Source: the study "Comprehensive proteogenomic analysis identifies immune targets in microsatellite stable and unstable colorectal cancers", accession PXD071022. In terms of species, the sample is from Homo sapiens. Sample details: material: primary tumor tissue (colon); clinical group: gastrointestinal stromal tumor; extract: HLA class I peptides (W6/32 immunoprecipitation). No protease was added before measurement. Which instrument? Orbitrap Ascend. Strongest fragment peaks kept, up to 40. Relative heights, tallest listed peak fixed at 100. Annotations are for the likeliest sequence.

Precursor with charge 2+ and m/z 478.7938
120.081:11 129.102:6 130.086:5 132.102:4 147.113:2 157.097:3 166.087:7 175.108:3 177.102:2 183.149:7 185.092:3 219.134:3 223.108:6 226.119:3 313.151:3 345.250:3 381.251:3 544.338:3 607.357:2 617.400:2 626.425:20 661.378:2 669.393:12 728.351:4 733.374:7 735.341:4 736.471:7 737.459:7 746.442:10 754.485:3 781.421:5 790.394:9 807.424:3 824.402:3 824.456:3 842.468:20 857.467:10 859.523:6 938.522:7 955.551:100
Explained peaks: 626.425 y6 | 737.459 y7-NH3 | 129.102 y1-H2O | 130.086 y1-NH3 | 185.092 b2-H2O | 754.485 y7 | 313.151 b3-H2O | 345.250 y3 | 175.108 a2 | 147.113 y1
Likeliest peptide: TTQPAIVVK
ID confidence: near certain
Modified residues: none | Calculated mass: 955.5702 Da | Precursor error: +2.9 ppm | Bonds covered: 4 of 8 | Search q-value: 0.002 | Source protein: F-box only protein 2 (FBXO2, Q9UK22) | Taxon: Homo sapiens | Measured neutral mass: 955.573 Da | Order not fixed by the main ion series: P4-I6